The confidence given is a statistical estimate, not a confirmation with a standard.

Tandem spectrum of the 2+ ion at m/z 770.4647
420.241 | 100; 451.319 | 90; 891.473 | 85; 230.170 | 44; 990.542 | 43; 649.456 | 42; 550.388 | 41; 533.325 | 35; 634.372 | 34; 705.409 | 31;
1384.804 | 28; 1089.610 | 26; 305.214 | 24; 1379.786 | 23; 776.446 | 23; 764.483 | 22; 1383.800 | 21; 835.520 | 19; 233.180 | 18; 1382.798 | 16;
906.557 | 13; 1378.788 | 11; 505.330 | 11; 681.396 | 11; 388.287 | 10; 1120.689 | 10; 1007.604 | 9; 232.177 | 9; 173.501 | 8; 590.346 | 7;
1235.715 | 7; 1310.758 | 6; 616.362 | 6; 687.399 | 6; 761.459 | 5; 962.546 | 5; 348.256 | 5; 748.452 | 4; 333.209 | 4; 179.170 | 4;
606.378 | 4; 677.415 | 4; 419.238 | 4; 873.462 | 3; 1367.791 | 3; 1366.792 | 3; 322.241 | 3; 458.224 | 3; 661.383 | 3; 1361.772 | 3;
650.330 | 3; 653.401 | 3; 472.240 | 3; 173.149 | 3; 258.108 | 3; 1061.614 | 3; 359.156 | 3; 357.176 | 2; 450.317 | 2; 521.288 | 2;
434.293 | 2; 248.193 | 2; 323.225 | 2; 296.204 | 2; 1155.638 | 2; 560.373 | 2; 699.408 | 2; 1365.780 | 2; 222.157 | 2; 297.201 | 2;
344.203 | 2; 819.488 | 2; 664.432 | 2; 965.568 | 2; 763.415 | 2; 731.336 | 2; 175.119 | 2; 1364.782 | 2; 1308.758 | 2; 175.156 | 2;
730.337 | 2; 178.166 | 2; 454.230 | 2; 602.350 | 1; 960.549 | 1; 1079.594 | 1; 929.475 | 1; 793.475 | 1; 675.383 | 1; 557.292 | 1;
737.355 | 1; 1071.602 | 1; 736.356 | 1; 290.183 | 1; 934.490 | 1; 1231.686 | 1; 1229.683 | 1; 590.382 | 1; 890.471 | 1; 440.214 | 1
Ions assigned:
| m/z | ion |
|---|---|
| 451.319 | y1 |
| 550.388 | y2 |
| 649.456 | y3 |
| 764.483 | y4 |
| 835.520 | y5 |
| 906.557 | y6 |
| 1007.604 | y7 |
| 1120.689 | y8 |
| 420.241 | b1 |
| 533.325 | b2 |
| 634.372 | b3 |
| 705.409 | b4 |
| 776.446 | b5 |
| 891.473 | b6 |
| 990.542 | b7 |
| 1089.610 | b8 |
| 434.293 | y1-NH3 |
| 616.362 | b3-H2O |
| 687.399 | b4-H2O |
| 873.462 | b6-H2O |
| 1071.602 | b8-H2O |
| 505.330 | a2 |
| 606.378 | a3 |
| 677.415 | a4 |
| 748.452 | a5 |
| 962.546 | a7 |
| 1061.614 | a8 |
| 761.459 | precursor-H2O++ |
| 258.108 | int. AAD |
| 357.176 | int. AADV |
| 359.156 | int. TAAD |
| 305.214 | intact tag |
Top hit: [+304.2071]-DLTAADVVK[+304.2071] (confidence 99%)
PTMs: a TMTpro tag on the N-terminus and a TMTpro tag on K9; Chemical formula: C56[13C]14H120N12[15N]4O21; Explained intensity: 68%; Bonds covered: 8 of 8; Protein: RalA-binding protein 1 (Ralbp1, A0A9K3Y7X7); Stretches of unproven order: none

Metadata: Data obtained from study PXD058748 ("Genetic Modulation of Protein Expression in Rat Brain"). Taxonomy: Rattus norvegicus. Experimental condition: material: whole brain. Proteins were cut into peptides with trypsin. The peptide ions were fragmented by HCD; the mass spectrometer was Orbitrap Fusion.